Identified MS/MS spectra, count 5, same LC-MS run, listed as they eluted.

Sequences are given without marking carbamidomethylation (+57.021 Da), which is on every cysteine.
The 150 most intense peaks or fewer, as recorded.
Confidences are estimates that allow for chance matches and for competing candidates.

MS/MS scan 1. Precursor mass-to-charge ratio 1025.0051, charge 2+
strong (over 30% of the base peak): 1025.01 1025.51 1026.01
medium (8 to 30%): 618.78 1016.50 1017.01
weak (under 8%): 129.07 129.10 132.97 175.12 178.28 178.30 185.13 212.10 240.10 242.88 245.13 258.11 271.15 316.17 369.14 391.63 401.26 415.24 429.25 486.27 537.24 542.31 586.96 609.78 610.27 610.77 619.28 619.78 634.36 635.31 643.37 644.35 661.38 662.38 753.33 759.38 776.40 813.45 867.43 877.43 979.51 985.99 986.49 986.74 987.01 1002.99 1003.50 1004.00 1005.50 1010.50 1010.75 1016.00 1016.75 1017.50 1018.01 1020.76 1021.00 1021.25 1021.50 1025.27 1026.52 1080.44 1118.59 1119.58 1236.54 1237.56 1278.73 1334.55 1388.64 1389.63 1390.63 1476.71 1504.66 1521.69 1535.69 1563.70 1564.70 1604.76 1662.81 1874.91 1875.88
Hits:
  LAMIVGIDCYHDTTAGRR, probability 90%
Theoretical neutral mass: 2047.9932 Da
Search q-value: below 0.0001
Fragment assignments: internal-AG = 129.07; y1 = 175.12; b2 = 185.13; b3 = 316.17; a4 = 401.26; internal-AMIV = 415.24; b4 = 429.25; y5-H2O = 542.31; y10-H2O(2+) = 609.78; y10-NH3(2+) = 610.27; y10-NH3(2+) 13C = 610.77; y10(2+) = 618.78; y10(2+) 13C = 619.28; y10(2+) 13C2 = 619.78; y6-H2O = 643.37; y6-NH3 = 644.35; y6 = 661.38; y6 13C = 662.38; y7-NH3 = 759.38; y7 = 776.40; b8 = 813.45; y15(2+) = 867.43; p-H2O(2+) = 1016.00; p-NH3(2+) = 1016.50; p-NH3(2+) 13C = 1017.01; p(2+) = 1025.01; p(2+) 13C = 1025.51; p(2+) 13C2 = 1026.01; p(2+) 13C3 = 1026.52; y10 = 1236.54; y11-NH3 = 1334.55; b12 = 1388.64; b12 13C = 1389.63; b12 13C2 = 1390.63; y13-NH3 = 1504.66; y13 = 1521.69

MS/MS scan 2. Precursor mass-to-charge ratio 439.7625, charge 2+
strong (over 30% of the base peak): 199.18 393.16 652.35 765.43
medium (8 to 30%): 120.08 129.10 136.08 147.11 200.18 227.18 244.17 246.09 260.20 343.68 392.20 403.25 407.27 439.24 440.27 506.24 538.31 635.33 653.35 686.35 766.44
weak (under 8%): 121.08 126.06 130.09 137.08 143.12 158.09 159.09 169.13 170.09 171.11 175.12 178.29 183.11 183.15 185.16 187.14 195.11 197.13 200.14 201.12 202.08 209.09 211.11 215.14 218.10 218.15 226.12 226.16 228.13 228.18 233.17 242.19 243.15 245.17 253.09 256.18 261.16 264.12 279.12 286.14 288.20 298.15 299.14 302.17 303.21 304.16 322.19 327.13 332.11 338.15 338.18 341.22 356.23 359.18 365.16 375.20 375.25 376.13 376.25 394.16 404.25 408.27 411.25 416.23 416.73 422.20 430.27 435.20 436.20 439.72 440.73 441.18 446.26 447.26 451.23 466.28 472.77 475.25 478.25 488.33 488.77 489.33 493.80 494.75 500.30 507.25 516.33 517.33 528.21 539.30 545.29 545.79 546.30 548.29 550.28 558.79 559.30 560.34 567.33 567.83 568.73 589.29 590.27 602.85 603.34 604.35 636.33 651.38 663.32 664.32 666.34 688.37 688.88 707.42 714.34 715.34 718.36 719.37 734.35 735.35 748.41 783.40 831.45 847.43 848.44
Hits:
  IINMFLK, probability 99%
Theoretical neutral mass: 877.5095 Da
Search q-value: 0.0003
Fragment assignments: immonium F = 120.08; immonium F 13C = 121.08; y1-H2O = 129.10; y1-NH3 = 130.09; y1 = 147.11; a2 = 199.18; internal-IN-CO = 200.14; a2 13C = 200.18; internal-NM-CO = 218.10; b2 = 227.18; internal-IN = 228.13; b2 13C = 228.18; internal-FL-CO = 233.17; y2-H2O = 242.19; internal-NM = 246.09; y2 = 260.20; internal-FL = 261.16; internal-MF = 279.12; b3 = 341.22; internal-INM = 359.18; internal-MFL = 392.20; internal-NMF = 393.16; internal-NMF 13C = 394.16; y3 = 407.27; y3 13C = 408.27; y4 = 538.31; y4 13C = 539.30; y5-NH3 = 635.33; y5-NH3 13C = 636.33; y5 = 652.35; y5 13C = 653.35; y6-NH3 = 748.41; y6 = 765.43; y6 13C = 766.44
Probably co-isolated: RVFITDDFHDMMPK, 4+, precursor 438.71. Ions: y2 = 244.17; b2 = 256.18; y3 = 375.20; b3 = 403.25; y4 = 506.24; b4 = 516.33; b7 = 847.43

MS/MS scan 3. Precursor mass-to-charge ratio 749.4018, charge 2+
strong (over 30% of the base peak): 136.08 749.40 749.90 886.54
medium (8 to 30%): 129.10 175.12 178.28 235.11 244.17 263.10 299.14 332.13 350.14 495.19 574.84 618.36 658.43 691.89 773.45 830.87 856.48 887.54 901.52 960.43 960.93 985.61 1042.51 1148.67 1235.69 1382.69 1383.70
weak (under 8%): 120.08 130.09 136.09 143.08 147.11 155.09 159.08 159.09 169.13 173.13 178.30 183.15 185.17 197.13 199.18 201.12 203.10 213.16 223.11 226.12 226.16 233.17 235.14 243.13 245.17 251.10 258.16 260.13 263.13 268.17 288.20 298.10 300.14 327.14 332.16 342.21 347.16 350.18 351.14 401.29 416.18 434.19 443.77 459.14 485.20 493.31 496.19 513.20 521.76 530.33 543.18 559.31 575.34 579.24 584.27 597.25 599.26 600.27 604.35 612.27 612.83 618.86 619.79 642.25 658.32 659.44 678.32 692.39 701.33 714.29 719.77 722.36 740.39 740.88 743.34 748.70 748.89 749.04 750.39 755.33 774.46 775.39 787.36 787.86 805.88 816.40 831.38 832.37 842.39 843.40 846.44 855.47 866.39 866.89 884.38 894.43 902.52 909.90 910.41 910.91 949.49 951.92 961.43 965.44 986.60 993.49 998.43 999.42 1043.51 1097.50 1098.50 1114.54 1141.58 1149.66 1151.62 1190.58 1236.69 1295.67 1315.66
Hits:
  DFSYVIDKELLR, probability 99%
Theoretical neutral mass: 1496.7875 Da
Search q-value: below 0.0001
Fragment assignments: immonium F = 120.08; immonium Y = 136.08; y1 = 175.12; internal-VI-CO = 185.17; internal-VI = 213.16; internal-SY-CO = 223.11; a2 = 235.11; internal-EL = 243.13; internal-SY = 251.10; b2 = 263.10; y2 = 288.20; b3-H2O = 332.13; b3 = 350.14; b3 13C = 351.14; y3 = 401.29; y7(2+) = 443.77; a4 = 485.20; y8(2+) = 493.31; b4-H2O = 495.19; b4-H2O 13C = 496.19; b4 = 513.20; y4 = 530.33; y9(2+) = 574.84; y9(2+) 13C = 575.34; a5 = 584.27; b5 = 612.27; y10(2+) = 618.36; y10(2+) 13C = 618.86; y5 = 658.43; y11(2+) = 691.89; y11(2+) 13C = 692.39; p-NH3(2+) = 740.88; y6 = 773.45; y6 13C = 774.46; y7 = 886.54; y7 13C = 887.54; y8 = 985.61; y8 13C = 986.60; y9 = 1148.67; y9 13C = 1149.66; y10 = 1235.69; y10 13C = 1236.69
Probably co-isolated: HCNMVLENVKEMWTEVPK, 3+, precursor 748.69. Ions: y1 = 147.11; y2 = 244.17; b2 = 298.10; b4 = 543.18; b5 = 642.25; b6 = 755.33; b7 = 884.38

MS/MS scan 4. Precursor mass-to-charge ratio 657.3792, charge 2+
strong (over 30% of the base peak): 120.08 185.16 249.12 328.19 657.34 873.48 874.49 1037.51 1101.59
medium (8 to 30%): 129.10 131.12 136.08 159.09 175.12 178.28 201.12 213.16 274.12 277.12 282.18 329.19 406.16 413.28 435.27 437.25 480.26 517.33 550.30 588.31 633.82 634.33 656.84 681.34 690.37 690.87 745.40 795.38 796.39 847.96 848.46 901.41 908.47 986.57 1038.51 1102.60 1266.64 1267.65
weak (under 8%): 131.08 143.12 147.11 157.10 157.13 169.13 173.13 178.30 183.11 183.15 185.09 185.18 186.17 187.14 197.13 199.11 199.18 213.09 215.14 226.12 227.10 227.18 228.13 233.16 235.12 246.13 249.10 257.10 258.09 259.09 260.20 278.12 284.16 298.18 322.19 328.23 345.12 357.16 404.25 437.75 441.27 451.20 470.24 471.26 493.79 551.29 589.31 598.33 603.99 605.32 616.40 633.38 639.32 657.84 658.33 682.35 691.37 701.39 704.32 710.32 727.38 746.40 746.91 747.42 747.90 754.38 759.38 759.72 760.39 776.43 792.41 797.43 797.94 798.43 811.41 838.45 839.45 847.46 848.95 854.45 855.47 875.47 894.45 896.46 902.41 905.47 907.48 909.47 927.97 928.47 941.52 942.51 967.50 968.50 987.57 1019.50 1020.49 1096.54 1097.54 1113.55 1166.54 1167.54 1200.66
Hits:
  LVDLPCVIGSLK, probability 99%
Theoretical neutral mass: 1312.7425 Da
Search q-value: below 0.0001
Fragment assignments: y1-H2O = 129.10; y1 = 147.11; a2 = 185.16; a2 13C = 186.17; b2 = 213.16; y2 = 260.20; b3 = 328.19; b3 13C = 329.19; internal-PCV = 357.16; y4 = 404.25; a4 = 413.28; y8(2+) = 437.25; y8(2+) 13C = 437.75; b4 = 441.27; internal-LPCV = 470.24; y9(2+) = 493.79; y5 = 517.33; y6 = 616.40; y7 = 776.43; b7 = 797.43; b7 13C = 798.43; y8-H2O = 855.47; y8 = 873.48; y8 13C = 874.49; y9 = 986.57; y9 13C = 987.57; y10 = 1101.59; y10 13C = 1102.60; y11 = 1200.66
Probably co-isolated: ICTTLIGLEEHLNALDR, 3+, precursor 656.68. Ions: y1 = 175.12; b2 = 274.12; y5 = 588.31; y6 = 701.39; y7 = 838.45; y8 = 967.50; y9 = 1096.54; y11 = 1266.64

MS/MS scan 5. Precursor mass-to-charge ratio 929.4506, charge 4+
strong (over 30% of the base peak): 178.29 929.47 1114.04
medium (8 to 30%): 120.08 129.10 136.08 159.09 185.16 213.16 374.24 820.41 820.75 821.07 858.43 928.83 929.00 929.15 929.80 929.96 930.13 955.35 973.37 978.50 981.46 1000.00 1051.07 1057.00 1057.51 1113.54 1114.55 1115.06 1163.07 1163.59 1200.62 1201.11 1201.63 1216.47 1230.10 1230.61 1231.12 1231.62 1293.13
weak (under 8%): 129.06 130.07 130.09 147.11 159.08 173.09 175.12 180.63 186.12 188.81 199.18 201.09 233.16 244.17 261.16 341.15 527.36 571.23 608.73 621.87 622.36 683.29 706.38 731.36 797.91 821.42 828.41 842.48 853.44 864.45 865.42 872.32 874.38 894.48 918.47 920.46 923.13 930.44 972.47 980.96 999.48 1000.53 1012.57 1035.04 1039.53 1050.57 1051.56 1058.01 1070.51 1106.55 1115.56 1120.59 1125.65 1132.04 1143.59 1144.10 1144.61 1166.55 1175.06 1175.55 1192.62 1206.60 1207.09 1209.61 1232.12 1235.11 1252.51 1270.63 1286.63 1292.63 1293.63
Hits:
  HTQESCETWGVNGETGTLVDMKELGIWEPLAVK, probability 90%
Theoretical neutral mass: 3713.7705 Da
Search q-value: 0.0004
Fragment assignments: y1-H2O = 129.10; y1-NH3 = 130.09; y1 = 147.11; immonium W = 159.09; y5 = 527.36; b9-H2O(2+) = 571.23; b10(2+) = 608.73; y7 = 842.48; b7 = 872.32; b8-H2O = 955.35; b8 = 973.37; y9 = 1012.57; y19(2+) = 1050.57; y19(2+) 13C = 1051.07; y19(2+) 13C2 = 1051.56; y10 = 1125.65; y21(2+) = 1143.59; y22(2+) = 1200.62; y22(2+) 13C = 1201.11; b10 = 1216.47

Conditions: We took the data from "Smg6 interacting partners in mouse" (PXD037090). The material is from Mus musculus. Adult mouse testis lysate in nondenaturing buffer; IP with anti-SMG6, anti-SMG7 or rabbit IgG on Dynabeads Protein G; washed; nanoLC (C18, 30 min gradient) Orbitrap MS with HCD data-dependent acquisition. Enzyme used for proteolysis: trypsin. Instrument: LTQ Orbitrap Elite, HCD.